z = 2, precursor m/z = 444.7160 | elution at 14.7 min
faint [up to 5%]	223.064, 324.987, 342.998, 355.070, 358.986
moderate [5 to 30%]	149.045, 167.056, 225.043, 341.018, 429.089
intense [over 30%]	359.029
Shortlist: {"TDAAVEM(+15.99)K(+8.01)": "30%", "something unlisted": "70%"}
Fragment matches: nothing assigned

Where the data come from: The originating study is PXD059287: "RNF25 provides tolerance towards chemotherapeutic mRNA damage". The sample was obtained from Homo sapiens. The sample: strain: HAP1; material: cells; dose: 5 µM; time: 4 hours; extract: diGly (ubiquitin remnant) peptide enrichment. The digest was prepared with trypsin. The peptide ions were fragmented by HCD; the mass spectrometer was Q Exactive Plus.